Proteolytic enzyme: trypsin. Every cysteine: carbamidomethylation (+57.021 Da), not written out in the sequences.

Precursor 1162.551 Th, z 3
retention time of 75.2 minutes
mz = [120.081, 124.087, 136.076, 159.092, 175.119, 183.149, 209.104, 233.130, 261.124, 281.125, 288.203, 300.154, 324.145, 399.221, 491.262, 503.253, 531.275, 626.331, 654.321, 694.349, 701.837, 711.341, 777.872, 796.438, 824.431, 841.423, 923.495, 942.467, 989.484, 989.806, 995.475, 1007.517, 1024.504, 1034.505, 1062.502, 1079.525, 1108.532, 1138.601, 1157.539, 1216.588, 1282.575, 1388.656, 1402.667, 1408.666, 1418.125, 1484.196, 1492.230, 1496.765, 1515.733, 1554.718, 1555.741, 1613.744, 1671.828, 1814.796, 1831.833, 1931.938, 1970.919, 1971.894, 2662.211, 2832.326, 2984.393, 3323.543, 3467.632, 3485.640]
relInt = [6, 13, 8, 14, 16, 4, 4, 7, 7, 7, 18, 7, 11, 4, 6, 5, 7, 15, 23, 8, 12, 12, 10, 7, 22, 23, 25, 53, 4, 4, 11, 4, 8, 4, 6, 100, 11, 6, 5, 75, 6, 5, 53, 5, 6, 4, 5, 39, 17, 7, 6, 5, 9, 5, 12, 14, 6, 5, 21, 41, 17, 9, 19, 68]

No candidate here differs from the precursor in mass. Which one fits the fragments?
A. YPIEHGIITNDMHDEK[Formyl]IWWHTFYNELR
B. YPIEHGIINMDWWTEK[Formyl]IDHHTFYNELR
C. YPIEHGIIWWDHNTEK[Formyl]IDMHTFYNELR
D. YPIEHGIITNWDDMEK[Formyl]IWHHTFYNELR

D: YPIEHGIITNWDDMEK[Formyl]IWHHTFYNELR.

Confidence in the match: 90%
Fragment matches: 175.119 (y1) | 288.203 (y2) | 694.349 (y5) | 841.423 (y6) | 942.467 (y7) | 1079.525 (y8) | 1216.588 (y9) | 1402.667 (y10) | 701.837 (y10²⁺) | 1515.733 (y11) | 1671.828 (y12) | 1931.938 (y14) | 1492.230 (y23²⁺) | 261.124 (b2) | 503.253 (b4) | 923.495 (b8) | 1138.601 (b10) | 1554.718 (b13) | 777.872 (b13²⁺) | 1814.796 (b15) | 1970.919 (b16) | 1062.502 (y8-NH3) | 654.321 (b11-NH3²⁺) | 711.341 (b12-H2O²⁺) | 233.130 (a2) | 3485.640 (prec) | 324.145 (internal WH) | 120.081 (imm(F)) | 136.076 (imm(Y)) | 159.092 (imm(W))